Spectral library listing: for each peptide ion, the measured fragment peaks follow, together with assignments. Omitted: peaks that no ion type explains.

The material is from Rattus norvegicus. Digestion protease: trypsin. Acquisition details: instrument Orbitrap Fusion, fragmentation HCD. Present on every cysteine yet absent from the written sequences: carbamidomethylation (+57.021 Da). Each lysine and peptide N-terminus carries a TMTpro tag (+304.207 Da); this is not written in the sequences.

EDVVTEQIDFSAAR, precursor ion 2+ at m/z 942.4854
120.081 | 3 [imm. F]
158.092 | 6 [y1-NH3]
175.119 | 25 [y1]
229.130 | 6 [y2-NH3]
231.098 | 2 [internal TE]
246.156 | 6 [y2]
300.167 | 4 [y3-NH3]
305.214 | 10 [tag ion]
317.193 | 5 [y3]
357.177 | 3 [internal QID]
359.156 | 6 [internal TEQ]
387.199 | 2 [y4-NH3]
404.225 | 8 [y4]
406.262 | 7 [a1]
434.257 | 17 [b1]
533.283 | 2 [y5-H2O]
534.267 | 5 [y5-NH3]
549.284 | 49 [b2]
551.294 | 100 [y5]
620.357 | 4 [a3]
648.352 | 23 [b3]
649.294 | 3 [y6-NH3]
666.321 | 8 [y6]
747.421 | 25 [b4]
779.405 | 4 [y7]
830.459 | 2 [b5-H2O]
848.469 | 8 [b5]
907.463 | 14 [y8]
933.482 | 7 [prec-H2O^2+]
977.510 | 8 [b6]
1036.505 | 5 [y9]
1105.569 | 7 [b7]
1137.552 | 14 [y10]
1218.652 | 3 [b8]
1236.621 | 10 [y11]
1317.672 | 3 [y12-H2O]
1333.679 | 6 [b9]
1335.690 | 25 [y12]
1450.717 | 10 [y13]
Assignment confidence: 0.99

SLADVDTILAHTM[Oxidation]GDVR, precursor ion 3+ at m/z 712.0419
175.119 | 17 [y1]
187.108 | 5 [internal DV-CO]
209.103 | 6 [internal AH]
215.103 | 7 [internal DV]
217.082 | 4 [internal DT]
239.114 | 5 [internal HT]
257.160 | 5 [y2-NH3]
274.187 | 100 [y2]
305.214 | 10 [tag ion]
330.129 | 4 [internal DVD]
384.193 | 4 [y7-CH4SO^2+]
392.246 | 11 [b1]
416.193 | 4 [y7^2+]
505.330 | 15 [b2]
529.272 | 5 [y5-CH4SO]
576.367 | 15 [b3]
593.270 | 3 [y5]
630.320 | 16 [y6-CH4SO]
691.394 | 64 [b4]
694.318 | 7 [y6]
767.379 | 21 [y7-CH4SO]
790.462 | 13 [b5]
831.378 | 7 [y7]
838.416 | 27 [y8-CH4SO]
902.414 | 7 [y8]
905.489 | 28 [b6]
951.500 | 21 [y9-CH4SO]
988.526 | 20 [b7-H2O]
1006.537 | 23 [b7]
1015.497 | 6 [y9]
1064.583 | 3 [y10-CH4SO]
1101.610 | 4 [b8-H2O]
1119.620 | 4 [b8]
1232.706 | 4 [b9]
1280.658 | 4 [y12-CH4SO]
1303.742 | 4 [b10]
Assignment confidence: 0.99

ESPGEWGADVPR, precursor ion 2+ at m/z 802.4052
158.092 | 5 [y1-NH3]
159.092 | 7 [imm. W]
175.119 | 32 [y1]
255.145 | 24 [y2-NH3]
272.172 | 31 [y2]
284.124 | 5 [internal PGE]
305.215 | 23 [tag ion]
354.213 | 4 [y3-NH3]
371.240 | 100 [y3]
406.262 | 9 [a1]
430.172 | 5 [internal GEWG]
434.257 | 28 [b1]
486.267 | 4 [y4]
493.293 | 4 [a2]
521.289 | 24 [b2]
557.300 | 15 [y5]
614.325 | 6 [y6]
793.401 | 6 [prec-H2O^2+]
800.405 | 24 [y7]
804.405 | 24 [b5]
990.487 | 5 [b6]
1083.521 | 16 [y10]
1170.553 | 20 [y11]
1233.570 | 17 [b9]
Assignment confidence: 0.99

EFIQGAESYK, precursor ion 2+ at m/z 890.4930
120.081 | 4 [imm. F]
305.214 | 50 [tag ion]
406.262 | 18 [a1]
434.257 | 100 [b1]
451.320 | 66 [y1]
553.330 | 18 [a2]
581.325 | 77 [b2]
614.383 | 16 [y2]
666.415 | 20 [a3]
683.409 | 4 [y3-H2O]
694.409 | 46 [b3]
701.415 | 40 [y3]
794.472 | 7 [a4]
812.448 | 6 [y4-H2O]
822.468 | 38 [b4]
830.458 | 17 [y4]
879.490 | 13 [b5]
901.494 | 12 [y5]
922.532 | 5 [a6]
950.527 | 17 [b6]
958.516 | 34 [y6]
1069.551 | 16 [y7-NH3]
1079.569 | 23 [b7]
1086.575 | 15 [y7]
1148.592 | 5 [b8-H2O]
1166.600 | 10 [b8]
1199.658 | 9 [y8]
1346.727 | 9 [y9]
Assignment confidence: 0.99